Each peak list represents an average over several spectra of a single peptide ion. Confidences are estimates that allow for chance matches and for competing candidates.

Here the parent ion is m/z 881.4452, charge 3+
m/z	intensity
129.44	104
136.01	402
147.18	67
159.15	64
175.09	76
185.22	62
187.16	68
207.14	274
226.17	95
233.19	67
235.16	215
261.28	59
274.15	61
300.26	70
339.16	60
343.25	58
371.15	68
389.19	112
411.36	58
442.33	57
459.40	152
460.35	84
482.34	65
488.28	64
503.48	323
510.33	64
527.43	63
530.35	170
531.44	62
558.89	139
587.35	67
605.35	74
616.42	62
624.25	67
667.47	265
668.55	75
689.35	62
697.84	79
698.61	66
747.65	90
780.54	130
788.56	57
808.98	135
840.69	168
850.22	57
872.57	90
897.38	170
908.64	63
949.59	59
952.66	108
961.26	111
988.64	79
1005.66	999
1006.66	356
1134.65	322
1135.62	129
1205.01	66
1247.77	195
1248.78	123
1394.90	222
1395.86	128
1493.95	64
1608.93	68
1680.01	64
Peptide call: YATGDDVQLADVFLEPQIHAGINR
How sure: 99%
Alternatives: none
Matched intensity: 69%; Residues whose order the peaks leave open: Y1-A2, T3-V7, G21-N23
What each peak is:
- y1 +R, 175.09
- y4 +GIN, 459.40
- y5 +A, 530.35
- y6 +H, 667.47
- y7 +I, 780.54
- y8 +Q, 908.64
- y9 +P, 1005.66
- y9++, 503.48
- y10 +E, 1134.65
- y11 +L, 1247.77
- y12 +F, 1394.90
- y13 +V, 1493.95
- y13++, 747.65
- y14 +D, 1608.93
- y15 +A, 1680.01
- y15++, 840.69
- y16++ +L, 897.38
- y17++ +Q, 961.26
- b2 +YA, 235.16
- b9++, 482.34
- y4-NH3, 442.33
- b6-H2O, 605.35
- a2, 207.14
- Y immonium, 136.01
- y5 isotope, 531.44
- y6 isotope, 668.55
- y9 isotope, 1006.66
- y10 isotope, 1135.62
- y11 isotope, 1248.78
- y12 isotope, 1395.86

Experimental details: The sample comes from Zea mays. Peptide fragmentation: HCD. Expect fragment mass errors of up to 0.5 m/z.